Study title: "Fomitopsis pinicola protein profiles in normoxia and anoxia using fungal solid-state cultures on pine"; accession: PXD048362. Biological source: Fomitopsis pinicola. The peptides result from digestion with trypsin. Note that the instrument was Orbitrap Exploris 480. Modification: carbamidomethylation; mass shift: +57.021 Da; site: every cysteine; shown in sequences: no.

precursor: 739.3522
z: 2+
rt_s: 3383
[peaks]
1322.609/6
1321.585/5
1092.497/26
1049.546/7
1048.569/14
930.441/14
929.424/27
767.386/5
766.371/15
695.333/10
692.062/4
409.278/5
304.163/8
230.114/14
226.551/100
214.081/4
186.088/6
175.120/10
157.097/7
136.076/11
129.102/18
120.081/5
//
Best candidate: GVTQYYAYVEER
Estimated confidence: 0.99
Modifications: none | Chemical formula: C67H96N16O22 | Calculated mass: 1476.6885 Da | Explained intensity: 47% | Bonds covered: 7 of 11 | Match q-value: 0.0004 | Observed mass: 1476.690 Da | Stretches of unproven order: G1-V2, T3-Q4, Y8-E10
Peak annotations:
129.102	a(2)
136.076	imm Y
157.097	b(2)
175.120	y(1)
230.114	internal TQ
304.163	y(2)
695.333	y(5)
766.371	y(6)
929.424	y(7)
1092.497	y(8)
1321.585	y(10)